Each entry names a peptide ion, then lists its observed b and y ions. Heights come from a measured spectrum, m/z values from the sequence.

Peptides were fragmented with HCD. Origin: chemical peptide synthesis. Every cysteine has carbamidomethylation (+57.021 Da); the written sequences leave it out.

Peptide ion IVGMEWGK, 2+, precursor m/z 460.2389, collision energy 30
147.1128:3 "y1";
204.1343:11 "y2";
213.1598:19 "b2";
270.1812:3 "b3";
390.2136:28 "y3";
519.2562:8 "y4";
650.2966:4 "y5";
707.3181:100 "y6";
806.3865:29 "y7"

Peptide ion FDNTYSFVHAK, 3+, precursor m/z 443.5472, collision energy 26
147.1128:6 "y1";
178.1080:2 "y3^2+";
218.1499:16 "y2";
227.6423:4 "y4^2+";
263.1026:35 "b2";
301.1765:9 "y5^2+";
344.6925:13 "y6^2+";
355.2088:40 "y3";
377.1456:9 "b3";
426.2242:10 "y7^2+";
454.2773:39 "y4";
476.7480:11 "y8^2+";
478.1932:24 "b4";
533.7695:16 "y9^2+";
591.2829:23 "y10^2+";
601.3456:44 "y5";
641.2566:4 "b5";
688.3777:100 "y6";
728.2886:2 "b6";
851.4410:42 "y7";
952.4887:12 "y8"

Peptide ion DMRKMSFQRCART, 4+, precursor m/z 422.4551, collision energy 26
120.0655:5 "y1";
266.1390:1 "b4^2+";
276.1666:2 "y2";
331.6593:12 "b5^2+";
347.2037:3 "y3";
375.1753:1 "b6^2+";
386.1832:5 "y9^3+";
394.1953:32 "b9^3+";
396.2007:14 "y6^2+";
403.1758:3 "b3";
469.7349:23 "y7^2+";
480.9152:23 "y11^3+";
513.2509:100 "y8^2+";
524.5954:16 "y12^3+";
531.2708:16 "b4";
578.7711:20 "y9^2+"

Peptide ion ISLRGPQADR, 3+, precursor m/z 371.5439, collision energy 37
175.1190:100 "y1";
181.0951:1 "y3^2+";
201.1234:15 "b2";
290.1459:5 "y2";
293.6508:4 "y5^2+";
322.1616:1 "y6^2+";
361.1830:12 "y3";
400.2121:8 "y7^2+";
412.2429:1 "b8^2+";
456.7541:17 "y8^2+";
470.3085:1 "b4";
489.2416:6 "y4";
500.2701:75 "y9^2+";
527.3300:1 "b5";
586.2944:16 "y5";
643.3158:53 "y6"

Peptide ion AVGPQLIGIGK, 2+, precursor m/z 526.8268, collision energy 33
147.1128:10 "y1";
171.1128:42 "b2";
204.1343:50 "y2";
228.1343:12 "b3";
244.1656:1 "y5^2+";
317.2183:9 "y3";
325.1870:1 "b4";
364.7369:2 "y7^2+";
374.2398:71 "y4";
413.2633:94 "y8^2+";
441.7740:49 "y9^2+";
453.2456:5 "b5";
487.3239:55 "y5";
491.3082:8 "y10^2+";
566.3297:16 "b6";
600.4079:63 "y6";
679.4138:17 "b7";
728.4665:32 "y7";
736.4352:4 "b8";
825.5193:24 "y8";
849.5193:1 "b9";
882.5407:100 "y9";
981.6091:1 "y10"

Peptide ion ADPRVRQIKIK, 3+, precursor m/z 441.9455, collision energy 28
147.1128:100 "y1";
187.0713:23 "b2";
260.1969:24 "y2";
348.2010:8 "b6^2+";
388.2918:3 "y3";
412.2303:2 "b7^2+";
442.8056:6 "y7^2+";
468.7723:3 "b8^2+";
501.3759:3 "y4";
532.8198:55 "b9^2+";
569.3826:36 "y9^2+";
589.3618:40 "b10^2+";
629.4344:4 "y5"